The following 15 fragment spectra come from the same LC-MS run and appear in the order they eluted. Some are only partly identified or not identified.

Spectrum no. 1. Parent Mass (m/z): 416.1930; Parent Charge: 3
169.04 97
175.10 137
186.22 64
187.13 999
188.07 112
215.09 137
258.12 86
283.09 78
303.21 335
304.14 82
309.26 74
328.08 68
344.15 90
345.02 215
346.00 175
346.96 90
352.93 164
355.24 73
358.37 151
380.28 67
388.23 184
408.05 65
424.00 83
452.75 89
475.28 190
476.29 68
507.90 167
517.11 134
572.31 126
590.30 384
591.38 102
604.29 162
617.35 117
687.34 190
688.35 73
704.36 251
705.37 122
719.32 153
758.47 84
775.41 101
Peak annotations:
187.13: a(2)
590.30: y(5)
303.21: y(2)
704.36: y(6)
345.02: y(10)+++
475.28: y(4)
687.34: y(6)-NH3
388.23: y(7)++
507.90: y(10)-H2O++
352.93: y(6)++
175.10: y(1)
215.09: b(2)
572.31: y(5)-H2O
705.37: y(6) M+1
591.38: y(5) M+1
775.41: y(7)
344.15: b(3)
424.00: y(8)++
283.09: y(8)+++
688.35: y(6)-NH3 M+1
476.29: y(4) M+1
Top hit: DVEGAANN(+0.98)GDKR
Estimated confidence: fairly confident, 90%
Modifications: deamidation on N8
Mass error: -1.1 ppm
Matched intensity: 68%
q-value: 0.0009
Precursor neutral mass: 1245.557 Da

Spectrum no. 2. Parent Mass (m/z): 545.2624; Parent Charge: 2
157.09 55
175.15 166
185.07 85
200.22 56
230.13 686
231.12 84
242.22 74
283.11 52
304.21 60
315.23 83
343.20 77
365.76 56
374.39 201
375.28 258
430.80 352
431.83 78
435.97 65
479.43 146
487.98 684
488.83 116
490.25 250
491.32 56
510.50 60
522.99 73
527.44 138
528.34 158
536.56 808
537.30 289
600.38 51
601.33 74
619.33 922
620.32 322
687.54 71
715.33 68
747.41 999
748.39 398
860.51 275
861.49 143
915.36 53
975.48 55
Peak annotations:
747.41: y(6)
619.33: y(5)
536.56: p-H2O++
230.13: b(2)
748.39: y(6) M+1
430.80: y(7)++
620.32: y(5) M+1
860.51: y(7)
375.28: y(3)
490.25: y(4)
374.39: y(6)++
175.15: y(1)
479.43: y(8)-H2O++
861.49: y(7) M+1
315.23: a(3)
343.20: b(3)
601.33: y(5)-H2O
715.33: b(6)
304.21: y(2)
491.32: y(4) M+1
975.48: y(8)
157.09: y(1)-H2O
915.36: b(8)
600.38: b(5)
Top hit: NN(+0.98)LKEDAER
Estimated confidence: tentative, 55%
Other candidates: N(+0.98)NLKEDAER (tentative, 40%)
The doubt is over which residue is modified.
Precursor neutral mass: 1088.510 Da

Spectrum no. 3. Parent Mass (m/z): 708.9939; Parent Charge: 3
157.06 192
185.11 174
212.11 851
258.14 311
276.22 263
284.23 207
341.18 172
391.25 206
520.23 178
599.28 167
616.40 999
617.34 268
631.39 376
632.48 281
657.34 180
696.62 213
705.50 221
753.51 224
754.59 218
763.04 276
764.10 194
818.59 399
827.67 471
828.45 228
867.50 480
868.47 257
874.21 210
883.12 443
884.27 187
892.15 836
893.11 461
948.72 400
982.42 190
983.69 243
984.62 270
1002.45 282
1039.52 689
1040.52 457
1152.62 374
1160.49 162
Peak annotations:
616.40: y(5)
212.11: b(3)-H2O
892.15: y(15)++
1039.52: y(9)
867.50: y(7)
827.67: y(14)++
1040.52: y(9) M+1
883.12: y(15)-H2O++
948.72: y(16)++
818.59: y(14)-H2O++
1152.62: y(10)
763.04: y(13)++
617.34: y(5) M+1
276.22: y(2)
868.47: y(7) M+1
753.51: y(6)
705.50: y(12)++
696.62: y(12)-H2O++
391.25: y(3)
982.42: y(8)
520.23: y(9)++
599.28: y(5)-NH3
Top hit: GTALEEDEQLGN(+0.98)NHPKDEK
Estimated confidence: tentative, 60%
Other candidates: GTALEEDEQLGNN(+0.98)HPKDEK (tentative, 40%)
The doubt is over which residue is modified.
Precursor neutral mass: 2123.960 Da

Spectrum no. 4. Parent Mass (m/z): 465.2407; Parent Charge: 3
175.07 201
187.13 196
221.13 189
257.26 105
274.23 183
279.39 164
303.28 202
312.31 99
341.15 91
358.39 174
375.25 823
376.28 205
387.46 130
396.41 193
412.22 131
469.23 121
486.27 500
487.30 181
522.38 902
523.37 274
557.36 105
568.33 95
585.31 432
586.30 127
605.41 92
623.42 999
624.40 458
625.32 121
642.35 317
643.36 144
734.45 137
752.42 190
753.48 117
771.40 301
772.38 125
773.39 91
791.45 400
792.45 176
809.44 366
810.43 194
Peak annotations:
623.42: y(5)
522.38: y(4)
375.25: y(3)
486.27: b(5)
624.40: y(5) M+1
585.31: b(6)
809.44: y(7)
642.35: b(7)
771.40: b(8)
523.37: y(4) M+1
376.28: y(3) M+1
175.07: y(1)
810.43: y(7) M+1
396.41: y(7)-H2O++
752.42: y(6)
274.23: y(2)
487.30: b(5) M+1
643.36: b(7) M+1
734.45: y(6)-H2O
412.22: b(4)-NH3
586.30: b(6) M+1
772.38: b(8) M+1
469.23: b(5)-NH3
753.48: y(6) M+1
257.26: b(2)
312.31: y(5)++
605.41: y(5)-H2O
Top hit: KQN(+0.98)GGVGETFTVR
Estimated confidence: fairly confident, 95%
Other candidates: KQ(+0.98)NGGVGETFTVR (doubtful, 5%)
The doubt is over which residue is modified.
Modifications: deamidation on N3
Mass error: +0.4 ppm
Matched intensity: 79%
Precursor neutral mass: 1392.700 Da

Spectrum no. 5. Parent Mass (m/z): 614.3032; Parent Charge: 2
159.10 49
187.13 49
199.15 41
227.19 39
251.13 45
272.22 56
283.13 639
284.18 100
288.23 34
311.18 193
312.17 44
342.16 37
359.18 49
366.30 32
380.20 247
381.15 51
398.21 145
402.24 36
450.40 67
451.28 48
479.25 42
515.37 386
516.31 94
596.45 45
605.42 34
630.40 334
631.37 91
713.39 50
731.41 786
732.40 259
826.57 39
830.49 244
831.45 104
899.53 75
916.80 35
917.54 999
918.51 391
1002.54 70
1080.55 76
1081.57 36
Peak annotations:
917.54: y(9)
731.41: y(7)
283.13: a(2)
918.51: y(9) M+1
515.37: y(5)
630.40: y(6)
732.40: y(7) M+1
380.20: b(3)-H2O
830.49: y(8)
311.18: b(2)
398.21: b(3)
831.45: y(8) M+1
516.31: y(5) M+1
631.37: y(6) M+1
1080.55: y(10)
899.53: y(9)-H2O
450.40: y(9)-H2O++
272.22: y(2)
359.18: y(3)
479.25: b(4)-H2O
342.16: y(3)-NH3
1081.57: y(10) M+1
605.42: p-H2O++
366.30: y(7)++
Top hit: FYSVTN(+0.98)GVSPR
Estimated confidence: confident, 98%
Modifications: deamidation on N6
Mass error: -1.1 ppm
Matched intensity: 87%
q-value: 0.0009
Precursor neutral mass: 1226.592 Da

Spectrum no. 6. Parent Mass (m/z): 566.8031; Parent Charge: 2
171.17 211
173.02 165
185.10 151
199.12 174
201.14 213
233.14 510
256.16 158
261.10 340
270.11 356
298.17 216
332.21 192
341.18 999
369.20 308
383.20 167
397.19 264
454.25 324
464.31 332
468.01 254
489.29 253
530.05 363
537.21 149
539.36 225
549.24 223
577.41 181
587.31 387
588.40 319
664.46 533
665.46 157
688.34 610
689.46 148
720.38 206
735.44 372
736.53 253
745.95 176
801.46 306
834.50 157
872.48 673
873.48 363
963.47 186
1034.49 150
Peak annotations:
872.48: y(10)
688.34: y(8)
233.14: a(2)
587.31: y(7)
873.48: y(10) M+1
261.10: y(3) or b(2)
801.46: y(9)
332.21: b(3)
689.46: y(8) M+1
Top hit: FIAITGPN(+0.98)GGGK
Estimated confidence: leaning, 80%
Precursor neutral mass: 1131.592 Da

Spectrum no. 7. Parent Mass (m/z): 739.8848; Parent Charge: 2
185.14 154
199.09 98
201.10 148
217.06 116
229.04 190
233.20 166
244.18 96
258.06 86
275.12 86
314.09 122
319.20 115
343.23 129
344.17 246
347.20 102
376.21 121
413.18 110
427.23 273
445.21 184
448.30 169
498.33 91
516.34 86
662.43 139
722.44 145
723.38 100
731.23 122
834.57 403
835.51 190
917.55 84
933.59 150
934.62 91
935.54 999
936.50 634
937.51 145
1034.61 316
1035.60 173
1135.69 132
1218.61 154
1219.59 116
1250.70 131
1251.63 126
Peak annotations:
935.54: y(9)
936.50: y(9) M+1
834.57: y(8)
1034.61: y(10)
427.23: b(4)-H2O
344.17: b(3)
229.04: b(2)
835.51: y(8) M+1
445.21: b(4)
1035.60: y(10) M+1
448.30: y(4)
201.10: a(2)
662.43: y(6)
1135.69: y(11)
1250.70: y(12)
1251.63: y(12) M+1
731.23: p-H2O++
347.20: y(3)
516.34: a(5)
917.55: y(9)-H2O
Top hit: LN(+0.98)DTVTGDTLTSIK
Estimated confidence: fairly confident, 95%
Modifications: deamidation on N2
Mass error: +2.6 ppm
Matched intensity: 67%
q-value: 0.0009
Precursor neutral mass: 1477.755 Da

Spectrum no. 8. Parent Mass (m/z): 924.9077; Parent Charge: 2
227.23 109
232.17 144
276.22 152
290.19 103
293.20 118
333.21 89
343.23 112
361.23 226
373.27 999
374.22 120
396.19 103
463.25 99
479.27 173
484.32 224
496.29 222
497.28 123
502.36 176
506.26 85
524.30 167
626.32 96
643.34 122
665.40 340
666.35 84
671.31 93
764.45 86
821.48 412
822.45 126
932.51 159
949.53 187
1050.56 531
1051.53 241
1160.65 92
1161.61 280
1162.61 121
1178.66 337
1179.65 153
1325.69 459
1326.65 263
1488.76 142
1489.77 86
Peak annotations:
373.27: y(3)
1050.56: y(9)
1325.69: y(11)
821.48: y(7)
665.40: y(5)
1178.66: y(10)
1161.61: y(10)-NH3
1326.65: y(11) M+1
1051.53: y(9) M+1
361.23: b(4)
484.32: y(4)-H2O
496.29: a(5)
949.53: y(8)
502.36: y(4)
524.30: b(5)
932.51: y(8)-NH3
1179.65: y(10) M+1
276.22: y(2)
232.17: b(3)
1488.76: y(12)
822.45: y(7) M+1
643.34: a(6)
1162.61: y(10)-NH3 M+1
374.22: y(3) M+1
343.23: b(4)-H2O
671.31: b(6)
1160.65: y(10)-H2O
333.21: a(4)
1489.77: y(12) M+1
764.45: y(6)
506.26: b(5)-H2O
666.35: y(5) M+1
Top hit: AGCEYFQTQGVYEPEK
Estimated confidence: confident, 99%
Modifications: none
Mass error: -1.5 ppm
Matched intensity: 88%
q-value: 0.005
Precursor neutral mass: 1847.801 Da

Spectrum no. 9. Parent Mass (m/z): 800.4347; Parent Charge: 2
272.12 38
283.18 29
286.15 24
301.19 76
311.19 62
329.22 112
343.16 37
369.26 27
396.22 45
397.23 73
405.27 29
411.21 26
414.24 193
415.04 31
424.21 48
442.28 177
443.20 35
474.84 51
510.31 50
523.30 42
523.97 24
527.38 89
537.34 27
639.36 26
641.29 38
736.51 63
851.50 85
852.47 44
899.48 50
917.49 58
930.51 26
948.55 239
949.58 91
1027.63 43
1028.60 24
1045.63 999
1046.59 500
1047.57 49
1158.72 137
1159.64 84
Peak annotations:
1045.63: y(9)
1046.59: y(9) M+1
948.55: y(8)
414.24: a(5)
442.28: b(5)
1158.72: y(10)
949.58: y(8) M+1
527.38: a(6)
851.50: y(7)
1159.64: y(10) M+1
736.51: y(6)-H2O
474.84: y(8)++
424.21: b(5)-H2O
852.47: y(7) M+1
1027.63: y(9)-H2O
641.29: y(5)
343.16: b(4)
443.20: b(5) M+1
537.34: b(6)-H2O
930.51: y(8)-H2O
286.15: b(3)
Top hit: IGN(+0.98)GVIPPPITTEYK
Estimated confidence: fairly confident, 95%
Modifications: deamidation on N3
Mass error: -0.5 ppm
Matched intensity: 78%
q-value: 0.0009
Precursor neutral mass: 1598.855 Da

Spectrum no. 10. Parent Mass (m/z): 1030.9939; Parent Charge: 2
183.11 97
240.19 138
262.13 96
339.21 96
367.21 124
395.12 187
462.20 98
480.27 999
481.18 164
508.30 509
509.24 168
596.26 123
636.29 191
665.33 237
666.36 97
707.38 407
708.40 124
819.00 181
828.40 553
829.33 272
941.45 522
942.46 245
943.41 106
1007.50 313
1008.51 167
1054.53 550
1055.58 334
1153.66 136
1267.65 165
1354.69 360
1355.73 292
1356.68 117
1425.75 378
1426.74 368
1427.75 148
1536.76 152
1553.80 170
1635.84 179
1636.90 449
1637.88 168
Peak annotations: -
Top hit: no confident match
Precursor neutral mass: 2059.973 Da

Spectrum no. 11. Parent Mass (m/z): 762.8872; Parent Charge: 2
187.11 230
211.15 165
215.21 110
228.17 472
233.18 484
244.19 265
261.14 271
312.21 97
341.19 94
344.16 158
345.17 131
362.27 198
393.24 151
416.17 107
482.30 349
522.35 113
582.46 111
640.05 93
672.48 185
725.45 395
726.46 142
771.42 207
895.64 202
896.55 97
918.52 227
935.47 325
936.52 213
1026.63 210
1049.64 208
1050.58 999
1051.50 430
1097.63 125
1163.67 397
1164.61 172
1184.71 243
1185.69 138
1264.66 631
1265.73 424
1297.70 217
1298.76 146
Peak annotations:
1050.58: y(9)
1264.66: y(11)
233.18: a(2)
1051.50: y(9) M+1
1265.73: y(11) M+1
1163.67: y(10)
935.47: y(8)
261.14: b(2)
244.19: b(2)-NH3
918.52: y(8)-NH3
936.52: y(8) M+1
362.27: b(3)
1164.61: y(10) M+1
344.16: b(3)-H2O
393.24: y(3)
522.35: y(4)
582.46: y(10)++
Top hit: FITLN(+0.98)GDQLEAFR
Estimated confidence: fairly confident, 95%
Modifications: deamidation on N5
Mass error: -1.4 ppm
Matched intensity: 56%
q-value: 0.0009
Precursor neutral mass: 1523.760 Da

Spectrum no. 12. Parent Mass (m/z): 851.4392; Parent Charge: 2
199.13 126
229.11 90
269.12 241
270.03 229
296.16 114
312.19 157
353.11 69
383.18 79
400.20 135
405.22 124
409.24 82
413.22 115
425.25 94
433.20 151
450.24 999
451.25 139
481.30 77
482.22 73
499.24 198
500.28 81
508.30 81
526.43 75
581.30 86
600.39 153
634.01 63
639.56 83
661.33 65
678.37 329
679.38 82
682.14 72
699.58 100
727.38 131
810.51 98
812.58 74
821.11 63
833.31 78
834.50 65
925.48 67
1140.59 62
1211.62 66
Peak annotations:
450.24: y(4)
678.37: y(6)
312.19: b(3)
433.20: y(4)-NH3
451.25: y(4) M+1
199.13: b(2)
296.16: y(2)
425.25: b(4)
581.30: y(5)
679.38: y(6) M+1
508.30: b(5)-H2O
526.43: b(5)
353.11: y(3)
925.48: b(9)
661.33: y(6)-NH3
Top hit: VVILTPNGMVPMPGNY
Estimated confidence: confident, 99%
Modifications: none
Mass error: +0.5 ppm
Matched intensity: 50%
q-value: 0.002
Precursor neutral mass: 1700.864 Da

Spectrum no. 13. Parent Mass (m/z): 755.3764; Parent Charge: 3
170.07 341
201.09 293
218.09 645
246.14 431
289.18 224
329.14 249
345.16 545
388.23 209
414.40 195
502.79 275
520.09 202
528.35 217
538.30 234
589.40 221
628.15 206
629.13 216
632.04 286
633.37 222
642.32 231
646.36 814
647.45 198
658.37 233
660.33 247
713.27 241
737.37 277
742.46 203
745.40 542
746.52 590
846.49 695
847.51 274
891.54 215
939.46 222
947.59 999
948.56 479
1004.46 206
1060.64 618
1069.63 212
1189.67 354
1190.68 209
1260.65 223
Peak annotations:
947.59: y(9)
646.36: y(6)
846.49: y(8)
218.09: y(2) or a(2)
1060.64: y(10)
345.16: b(3)
745.40: y(7)
948.56: y(9) M+1
246.14: b(2)
1189.67: y(11)
201.09: y(2)-NH3
502.79: b(10)++
847.51: y(8) M+1
538.30: b(11)++
289.18: y(3)
1260.65: y(12)
388.23: y(4)
1190.68: y(11) M+1
1004.46: b(10)
742.46: y(15)-H2O++
647.45: y(6) M+1
Top hit: NMVN(+0.98)ATMAGLAELTTVEEVAAK
Estimated confidence: fairly confident, 90%
Modifications: deamidation on N4
Mass error: -0.1 ppm
Matched intensity: 64%
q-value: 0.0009
Precursor neutral mass: 2263.107 Da

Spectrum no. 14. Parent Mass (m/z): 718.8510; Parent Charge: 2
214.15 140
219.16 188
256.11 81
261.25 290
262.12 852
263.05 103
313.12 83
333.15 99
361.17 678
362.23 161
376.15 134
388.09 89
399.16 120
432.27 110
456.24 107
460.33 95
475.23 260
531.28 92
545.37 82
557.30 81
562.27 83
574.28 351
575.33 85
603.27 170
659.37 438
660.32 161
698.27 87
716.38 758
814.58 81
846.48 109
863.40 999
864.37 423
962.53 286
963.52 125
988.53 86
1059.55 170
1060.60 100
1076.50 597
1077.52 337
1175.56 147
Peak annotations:
863.40: y(7)
262.12: b(2)
716.38: y(6)
361.17: b(3)
1076.50: y(9)
659.37: y(5)
864.37: y(7) M+1
574.28: b(5)
1077.52: y(9) M+1
261.25: y(2)
962.53: y(8)
475.23: b(4)
1059.55: y(9)-NH3
660.32: y(5) M+1
362.23: b(3) M+1
1175.56: y(10)
376.15: y(3)
963.52: y(8) M+1
432.27: y(7)++
1060.60: y(9)-NH3 M+1
333.15: a(3)
698.27: y(6)-H2O
575.33: b(5) M+1
562.27: y(4)
557.30: b(5)-NH3
Top hit: (+43.01)-AFVNVFGPWDNK
Estimated confidence: fairly confident, 85%
Modifications: carbamylation on the N-terminus
Mass error: -0.7 ppm
Matched intensity: 83%
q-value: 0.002
Precursor neutral mass: 1435.687 Da

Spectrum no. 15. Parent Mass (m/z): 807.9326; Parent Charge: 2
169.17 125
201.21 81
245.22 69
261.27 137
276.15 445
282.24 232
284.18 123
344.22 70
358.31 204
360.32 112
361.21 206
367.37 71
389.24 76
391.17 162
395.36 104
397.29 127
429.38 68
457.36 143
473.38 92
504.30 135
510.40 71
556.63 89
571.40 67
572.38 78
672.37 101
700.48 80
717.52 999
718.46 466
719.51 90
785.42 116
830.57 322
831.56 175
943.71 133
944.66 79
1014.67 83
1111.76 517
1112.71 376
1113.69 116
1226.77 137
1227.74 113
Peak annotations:
717.52: y(6)
1111.76: y(10)
718.46: y(6) M+1
276.15: b(3)
1112.71: y(10) M+1
830.57: y(7)
361.21: a(4)
831.56: y(7) M+1
261.27: y(2)
1226.77: y(11)
504.30: b(5)
943.71: y(8)
785.42: b(8)
1227.74: y(11) M+1
360.32: y(3)
672.37: b(7)
473.38: y(4)
556.63: y(10)++
1014.67: y(9)
700.48: y(6)-NH3
944.66: y(8) M+1
389.24: b(4)
Top hit: CGDIDPAIIPFLVNK
Estimated confidence: confident, 99%
Modifications: none
Mass error: +1.2 ppm
Matched intensity: 71%
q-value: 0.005
Precursor neutral mass: 1613.851 Da

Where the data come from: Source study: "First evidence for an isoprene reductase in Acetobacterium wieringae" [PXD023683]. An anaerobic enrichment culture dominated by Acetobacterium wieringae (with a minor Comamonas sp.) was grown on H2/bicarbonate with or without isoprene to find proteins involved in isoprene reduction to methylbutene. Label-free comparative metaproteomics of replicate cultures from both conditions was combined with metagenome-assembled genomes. Sample conditions: organism: enrichment culture (Acetobacterium wieringae and Comamonas sp.); material: cells; medium: H2/bicarbonate minimal medium; treatment: isoprene; time: 10 days. Digestion protease: trypsin. Fragmentation was carried out by HCD, with Orbitrap Fusion Lumos as the instrument. Expect fragment mass errors of up to 0.5 m/z.